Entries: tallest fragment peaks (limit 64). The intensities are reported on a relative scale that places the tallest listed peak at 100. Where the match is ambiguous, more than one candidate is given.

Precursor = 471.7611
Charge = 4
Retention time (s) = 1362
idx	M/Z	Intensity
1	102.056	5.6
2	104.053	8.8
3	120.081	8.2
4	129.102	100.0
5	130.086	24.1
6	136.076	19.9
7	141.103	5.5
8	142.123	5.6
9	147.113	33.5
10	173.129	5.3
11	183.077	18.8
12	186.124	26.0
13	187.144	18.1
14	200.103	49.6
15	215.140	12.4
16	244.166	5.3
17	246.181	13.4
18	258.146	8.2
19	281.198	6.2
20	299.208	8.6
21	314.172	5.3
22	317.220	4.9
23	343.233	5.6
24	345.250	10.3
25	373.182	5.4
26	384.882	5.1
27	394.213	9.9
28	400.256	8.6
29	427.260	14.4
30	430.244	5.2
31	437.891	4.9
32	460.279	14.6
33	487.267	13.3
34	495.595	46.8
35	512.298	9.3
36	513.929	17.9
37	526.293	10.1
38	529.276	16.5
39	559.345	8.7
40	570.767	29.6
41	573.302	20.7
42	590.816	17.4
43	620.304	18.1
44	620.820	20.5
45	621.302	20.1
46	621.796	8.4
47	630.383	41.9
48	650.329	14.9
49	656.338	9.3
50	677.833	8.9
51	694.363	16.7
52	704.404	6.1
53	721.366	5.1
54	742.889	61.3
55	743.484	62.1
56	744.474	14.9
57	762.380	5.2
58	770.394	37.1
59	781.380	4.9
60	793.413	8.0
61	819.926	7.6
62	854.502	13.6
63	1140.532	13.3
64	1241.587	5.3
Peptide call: GKITPFNRHEMLDVVK
Posterior probability: 99%
Calculated monoisotopic mass: 1883.0087 Da | Explained intensity: 56% | Bonds covered: 11 of 15 | Organism: Cellulophaga lytica | Observed mass: 1883.015 Da
Marked peaks:
  147.113 y1
  246.181 y2
  345.250 y3
  173.129 y3^2+
  460.279 y4
  704.404 y6
  694.363 y11^2+
  742.889 y12^2+
  495.595 y12^3+
  793.413 y13^2+
  529.276 y13^3+
  186.124 b2
  299.208 b3
  400.256 b4
  526.293 b9^2+
  590.816 b10^2+
  394.213 b10^3+
  656.338 b11^2+
  437.891 b11^3+
  770.394 b13^2+
  513.929 b13^3+
  819.926 b14^2+
  129.102 y1-H2O
  130.086 y1-NH3
  281.198 b3-H2O
  141.103 b3-H2O^2+
  187.144 int(IT-CO)
  215.140 int(IT)
  314.172 int(DVV)
  343.233 int(KIT)
  781.380 int(PFNRHE)
  102.056 imm(E)
  104.053 imm(M)
  120.081 imm(F)

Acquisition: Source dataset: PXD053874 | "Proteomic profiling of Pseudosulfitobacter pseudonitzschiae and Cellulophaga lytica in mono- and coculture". Species listed for the study: Cellulophaga lytica and Pseudosulfitobacter pseudonitzschiae. Sample details: material: cells from agar colonies; medium: RMAR agar (1.2% agar). The proteins had been digested by trypsin. These are HCD spectra acquired on Orbitrap Exploris 480.